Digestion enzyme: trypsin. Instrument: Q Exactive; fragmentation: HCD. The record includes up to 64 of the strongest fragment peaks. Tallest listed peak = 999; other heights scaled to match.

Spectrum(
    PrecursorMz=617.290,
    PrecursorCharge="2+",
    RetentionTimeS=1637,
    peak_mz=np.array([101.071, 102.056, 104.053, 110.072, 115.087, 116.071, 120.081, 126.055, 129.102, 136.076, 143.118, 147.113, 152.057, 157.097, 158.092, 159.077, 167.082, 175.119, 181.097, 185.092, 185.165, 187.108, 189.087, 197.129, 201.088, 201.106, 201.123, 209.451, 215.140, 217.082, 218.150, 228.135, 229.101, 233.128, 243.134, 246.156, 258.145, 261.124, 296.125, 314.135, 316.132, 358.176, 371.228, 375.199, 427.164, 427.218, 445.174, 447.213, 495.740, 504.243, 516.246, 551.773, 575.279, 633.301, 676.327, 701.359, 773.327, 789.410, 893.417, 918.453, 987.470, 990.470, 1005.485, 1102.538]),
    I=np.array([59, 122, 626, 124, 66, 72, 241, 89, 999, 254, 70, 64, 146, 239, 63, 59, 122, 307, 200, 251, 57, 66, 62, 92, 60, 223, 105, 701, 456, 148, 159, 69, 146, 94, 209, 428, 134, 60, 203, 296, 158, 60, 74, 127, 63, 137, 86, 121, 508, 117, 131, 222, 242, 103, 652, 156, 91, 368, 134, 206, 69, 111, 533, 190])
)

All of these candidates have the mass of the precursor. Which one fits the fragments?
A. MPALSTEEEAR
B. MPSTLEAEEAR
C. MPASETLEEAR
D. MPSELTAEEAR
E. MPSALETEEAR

Option D, MPSELTAEEAR. The number of matched b and y ions is 8 for A, 11 for B, 8 for C, 14 for D and 10 for E.

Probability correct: 0.99
Labelled peaks: 175.119 = y1 | 246.156 = y2 | 375.199 = y3 | 504.243 = y4 | 575.279 = y5 | 676.327 = y6 | 789.410 = y7 | 918.453 = y8 | 1005.485 = y9 | 1102.538 = y10 | 551.773 = y10++ | 229.101 = b2 | 316.132 = b3 | 445.174 = b4 | 158.092 = y1-NH3 | 358.176 = y3-NH3 | 987.470 = y9-H2O | 427.164 = b4-H2O | 201.106 = a2 | 296.125 = PSE-H2O internal | 314.135 = PSE internal | 427.218 = PSEL internal | 102.056 = imm(E) | 104.053 = imm(M)